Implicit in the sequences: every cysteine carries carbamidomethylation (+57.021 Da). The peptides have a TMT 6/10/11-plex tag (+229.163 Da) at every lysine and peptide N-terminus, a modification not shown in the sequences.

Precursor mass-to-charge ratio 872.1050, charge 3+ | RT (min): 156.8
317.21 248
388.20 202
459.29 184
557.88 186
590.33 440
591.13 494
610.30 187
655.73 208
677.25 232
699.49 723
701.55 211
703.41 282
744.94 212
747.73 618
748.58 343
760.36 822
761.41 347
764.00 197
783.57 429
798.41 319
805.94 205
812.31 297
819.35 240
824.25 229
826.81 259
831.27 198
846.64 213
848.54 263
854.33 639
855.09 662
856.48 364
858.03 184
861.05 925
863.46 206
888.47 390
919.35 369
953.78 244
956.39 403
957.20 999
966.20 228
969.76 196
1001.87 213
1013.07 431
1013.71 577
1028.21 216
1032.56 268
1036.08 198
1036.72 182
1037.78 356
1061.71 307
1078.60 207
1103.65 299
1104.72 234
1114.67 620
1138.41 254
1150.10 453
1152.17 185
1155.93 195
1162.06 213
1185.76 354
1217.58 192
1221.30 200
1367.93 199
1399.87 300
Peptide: YGVGAFNVN[+0.9840]NMESLQGIMAAAAR
Confidence: toss-up, 60%
Other contenders: YGVGAFNVNN[+0.9840]MESLQGIMAAAAR (long shot, 25%); YGVGAFN[+0.9840]VNNMESLQGIMAAAAR (long shot, 10%)
Precursor neutral mass: 2613.293 Da
Identified fragments (first sequence): 317.21 = y3, 388.20 = y4, 459.29 = y5, 590.33 = y6, 677.25 = b5, 699.49 = b11^2, 703.41 = y7, 760.36 = y8, 761.41 = y8+i, 764.00 = b12^2, 798.41 = b13-H2O^2, 855.09 = b14-H2O^2, 888.47 = y9, 956.39 = b16^2, 969.76 = y18^2, 1013.07 = b17^2, 1037.78 = b8, 1078.60 = b18^2, 1217.58 = y12

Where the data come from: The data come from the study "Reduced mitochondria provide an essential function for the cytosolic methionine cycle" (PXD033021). The sample material stems from Paratrimastix pyriformis. The proteins underwent trypsin digestion. These are CID spectra acquired on Orbitrap Fusion. Fragments were measured at unit resolution, so match them within 0.5 m/z.